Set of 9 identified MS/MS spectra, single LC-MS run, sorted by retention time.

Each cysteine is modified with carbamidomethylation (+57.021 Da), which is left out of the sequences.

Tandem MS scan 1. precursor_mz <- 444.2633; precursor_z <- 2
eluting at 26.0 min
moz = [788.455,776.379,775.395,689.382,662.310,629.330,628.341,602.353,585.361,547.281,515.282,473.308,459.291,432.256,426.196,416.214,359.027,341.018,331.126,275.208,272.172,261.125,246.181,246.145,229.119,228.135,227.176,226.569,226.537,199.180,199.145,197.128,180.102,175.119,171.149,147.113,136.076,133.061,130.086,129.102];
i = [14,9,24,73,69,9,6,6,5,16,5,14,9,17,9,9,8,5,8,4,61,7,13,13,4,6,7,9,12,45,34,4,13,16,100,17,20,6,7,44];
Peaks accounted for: 147.113 = y1, 246.181 = y2, 473.308 = y5, 602.353 = y6, 689.382 = y7, 788.455 = y8, 199.145 = b2, 129.102 = y1-H2O, 130.086 = y1-NH3, 171.149 = a2, 228.135 = int GGL, 331.126 = int SEGG
Top candidate: VVSEGGLVK
Confidence: 99%
Modified residues: none
Precursor mass error: -0.4 ppm
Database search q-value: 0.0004

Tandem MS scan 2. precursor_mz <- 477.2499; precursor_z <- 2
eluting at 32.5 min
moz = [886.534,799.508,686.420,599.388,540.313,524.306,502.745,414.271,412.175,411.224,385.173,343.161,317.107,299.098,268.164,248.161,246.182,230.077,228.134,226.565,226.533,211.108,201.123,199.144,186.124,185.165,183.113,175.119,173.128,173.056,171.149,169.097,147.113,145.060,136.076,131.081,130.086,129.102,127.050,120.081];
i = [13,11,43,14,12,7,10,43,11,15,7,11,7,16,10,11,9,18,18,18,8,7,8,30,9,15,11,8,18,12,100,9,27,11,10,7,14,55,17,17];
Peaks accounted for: 147.113 = y1, 248.161 = y2, 411.224 = y3, 524.306 = y4, 173.056 = b2, 230.077 = b3, 317.107 = b4, 129.102 = y1-H2O, 130.086 = y1-NH3, 299.098 = b4-H2O, 145.060 = a2, 136.076 = immonium Y
Top candidate: GDGSLIYTK
Confidence: 99%
Modified residues: none
Precursor mass error: -1.4 ppm
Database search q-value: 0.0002
Likely interfering peptide: VVLNDSISGKPAVK [z=3] - 199.144 = b2, 246.182 = y2, 414.271 = y4, 599.388 = y6, 686.420 = y7, 799.508 = y8, 886.534 = y9

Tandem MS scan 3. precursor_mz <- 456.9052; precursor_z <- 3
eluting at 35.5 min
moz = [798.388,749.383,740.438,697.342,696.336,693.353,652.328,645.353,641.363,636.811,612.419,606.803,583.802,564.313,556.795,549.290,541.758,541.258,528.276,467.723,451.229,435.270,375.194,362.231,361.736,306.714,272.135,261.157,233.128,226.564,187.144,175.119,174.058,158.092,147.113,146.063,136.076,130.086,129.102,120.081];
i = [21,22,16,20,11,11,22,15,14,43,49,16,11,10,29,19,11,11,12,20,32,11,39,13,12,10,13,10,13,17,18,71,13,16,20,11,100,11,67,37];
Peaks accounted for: 175.119 = y1, 435.270 = y3, 564.313 = y4, 693.353 = y5, 549.290 = y8++, 606.803 = y9++, 272.135 = b2, 467.723 = b7++, 541.258 = b8++, 158.092 = y1-NH3, 451.229 = precursor-NH3+++, 120.081 = immonium F, 541.758 = b8++ iso1
Top candidate: RDFTREEFLR
Confidence: 99%
Modified residues: none
Precursor mass error: -0.6 ppm
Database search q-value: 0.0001

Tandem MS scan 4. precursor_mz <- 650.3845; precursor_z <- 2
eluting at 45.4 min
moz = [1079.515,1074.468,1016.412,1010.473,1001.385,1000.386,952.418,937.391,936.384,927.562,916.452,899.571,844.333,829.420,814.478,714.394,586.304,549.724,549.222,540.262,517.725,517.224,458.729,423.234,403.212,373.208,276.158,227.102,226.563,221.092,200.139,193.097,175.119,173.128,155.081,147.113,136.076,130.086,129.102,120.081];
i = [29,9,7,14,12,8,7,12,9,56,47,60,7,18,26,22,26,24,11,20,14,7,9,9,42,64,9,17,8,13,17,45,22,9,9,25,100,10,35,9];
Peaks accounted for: 147.113 = y1, 276.158 = y2, 373.208 = y3, 814.478 = b8, 927.562 = b9, 129.102 = y1-H2O, 130.086 = y1-NH3, 899.571 = a9
Top candidate: RISISTVGIPEK
Confidence: 90%
Modified residues: none
Precursor mass error: -1.0 ppm
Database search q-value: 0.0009

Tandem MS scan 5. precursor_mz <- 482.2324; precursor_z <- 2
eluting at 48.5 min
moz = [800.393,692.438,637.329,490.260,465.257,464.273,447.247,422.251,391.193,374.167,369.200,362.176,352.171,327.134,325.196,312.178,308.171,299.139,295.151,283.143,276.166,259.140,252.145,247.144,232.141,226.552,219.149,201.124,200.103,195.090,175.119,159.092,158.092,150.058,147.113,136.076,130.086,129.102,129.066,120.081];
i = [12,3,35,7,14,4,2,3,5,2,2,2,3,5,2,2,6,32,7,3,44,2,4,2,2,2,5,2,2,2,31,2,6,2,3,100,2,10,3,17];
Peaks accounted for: 175.119 = y1, 276.166 = y2, 391.193 = y3, 490.260 = y4, 637.329 = y5, 800.393 = y6, 327.134 = b2, 158.092 = y1-NH3, 259.140 = y2-NH3, 374.167 = y3-NH3, 299.139 = a2, 219.149 = int FV-CO, 247.144 = int FV, 120.081 = immonium F, 136.076 = immonium Y
Top candidate: YYFVDTR
Confidence: 99%
Modified residues: none
Precursor mass error: +0.5 ppm
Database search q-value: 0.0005

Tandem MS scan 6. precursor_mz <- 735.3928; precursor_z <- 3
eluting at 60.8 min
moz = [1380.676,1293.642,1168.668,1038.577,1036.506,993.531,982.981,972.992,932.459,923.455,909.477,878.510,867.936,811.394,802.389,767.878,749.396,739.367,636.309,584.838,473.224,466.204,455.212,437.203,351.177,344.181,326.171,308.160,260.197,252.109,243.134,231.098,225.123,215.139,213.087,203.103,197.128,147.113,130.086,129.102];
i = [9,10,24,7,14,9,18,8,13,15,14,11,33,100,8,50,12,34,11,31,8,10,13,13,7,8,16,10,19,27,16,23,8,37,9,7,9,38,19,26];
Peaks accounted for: 147.113 = y1, 260.197 = y2, 1168.668 = y11, 584.838 = y11++, 252.109 = b2, 351.177 = b3, 466.204 = b4, 636.309 = b6, 749.396 = b7, 1036.506 = b10, 923.455 = b18++, 972.992 = b19++, 129.102 = y1-H2O, 130.086 = y1-NH3
Top candidate: HNVDLGLATDPDADRVGVVIK
Confidence: 90%
Modified residues: none
Precursor mass error: -1.4 ppm
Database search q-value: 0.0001
Likely interfering peptide: ELTEISGPSGNEDAVREYIK [z=3] - 243.134 = b2, 344.181 = b3, 473.224 = b4, 878.510 = y7, 993.531 = y8, 1293.642 = y11, 1380.676 = y12

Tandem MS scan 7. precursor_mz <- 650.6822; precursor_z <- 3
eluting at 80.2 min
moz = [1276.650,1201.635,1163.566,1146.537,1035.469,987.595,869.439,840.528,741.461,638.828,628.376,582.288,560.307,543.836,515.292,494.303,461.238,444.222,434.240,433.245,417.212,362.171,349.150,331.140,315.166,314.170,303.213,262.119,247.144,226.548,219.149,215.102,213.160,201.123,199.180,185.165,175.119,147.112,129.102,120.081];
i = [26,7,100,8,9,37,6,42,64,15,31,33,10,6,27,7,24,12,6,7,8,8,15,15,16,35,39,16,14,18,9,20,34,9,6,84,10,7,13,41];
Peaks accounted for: 147.112 = y1, 1163.566 = y9, 582.288 = y9++, 1276.650 = y10, 638.828 = y10++, 869.439 = y14++, 213.160 = b2, 129.102 = y1-H2O, 1146.537 = y9-NH3, 185.165 = a2, 315.166 = int NSI, 331.140 = int FNS-H2O, 349.150 = int FNS, 120.081 = immonium F
Top candidate: VIFNSILPEELRDYNK
Confidence: 90%
Modified residues: none
Precursor mass error: -0.5 ppm
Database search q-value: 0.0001

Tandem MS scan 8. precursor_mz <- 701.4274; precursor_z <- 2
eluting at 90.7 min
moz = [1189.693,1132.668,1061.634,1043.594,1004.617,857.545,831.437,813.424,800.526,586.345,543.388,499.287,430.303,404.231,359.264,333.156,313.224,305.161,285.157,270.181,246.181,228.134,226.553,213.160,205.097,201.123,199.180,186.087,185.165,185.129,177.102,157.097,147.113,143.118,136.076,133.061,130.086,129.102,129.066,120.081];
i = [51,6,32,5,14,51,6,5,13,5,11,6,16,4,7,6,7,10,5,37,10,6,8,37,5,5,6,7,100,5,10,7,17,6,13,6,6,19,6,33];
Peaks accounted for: 147.113 = y1, 246.181 = y2, 359.264 = y3, 430.303 = y4, 543.388 = y5, 800.526 = y8, 857.545 = y9, 1004.617 = y10, 1061.634 = y11, 1132.668 = y12, 1189.693 = y13, 213.160 = b2, 270.181 = b3, 1043.594 = b12, 129.102 = y1-H2O, 130.086 = y1-NH3, 586.345 = y13-H2O++, 185.165 = a2, 129.066 = int GA, 157.097 = int VG, 177.102 = int GF-CO, 185.129 = int IA, 186.087 = int GAG, 201.123 = int SI, 205.097 = int GF, 228.134 = int VGA, 285.157 = int VGAG, 333.156 = int GAGF, 120.081 = immonium F
Top candidate: IVGAGFGGSIIALVK
Confidence: 99%
Modified residues: none
Precursor mass error: +0.8 ppm
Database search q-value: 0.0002

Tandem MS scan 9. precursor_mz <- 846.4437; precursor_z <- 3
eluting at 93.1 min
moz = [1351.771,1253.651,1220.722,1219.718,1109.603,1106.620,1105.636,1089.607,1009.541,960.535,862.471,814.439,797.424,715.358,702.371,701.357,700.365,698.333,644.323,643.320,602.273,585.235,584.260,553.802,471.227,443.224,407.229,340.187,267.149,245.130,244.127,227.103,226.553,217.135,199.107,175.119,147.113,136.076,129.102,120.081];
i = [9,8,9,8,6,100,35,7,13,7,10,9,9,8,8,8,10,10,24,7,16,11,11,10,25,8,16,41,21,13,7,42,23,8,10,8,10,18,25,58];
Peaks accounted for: 147.113 = y1, 407.229 = y3, 862.471 = y7, 1009.541 = y8, 553.802 = y9++, 1253.651 = y10, 797.424 = y13++, 129.102 = y1-H2O, 267.149 = a2, 700.365 = int PFVENL, 120.081 = immonium F, 136.076 = immonium Y
Top candidate: FFDKYDKVQLFPFVENLPYK
Confidence: 90%
Modified residues: none
Precursor mass error: +2.0 ppm
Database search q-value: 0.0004

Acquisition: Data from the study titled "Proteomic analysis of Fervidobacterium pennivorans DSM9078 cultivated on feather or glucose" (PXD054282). Species of origin: Fervidobacterium pennivorans DSM 9078. The study asks which enzymes the thermophilic anaerobe Fervidobacterium pennivorans DSM 9078 uses to degrade chicken feather keratin. Cells were grown with feather or glucose as the sole carbon source, and both the cellular proteome and the exoproteome were analysed by label-free shotgun proteomics. Enzyme: trypsin. Spectrometer: Orbitrap Exploris 480.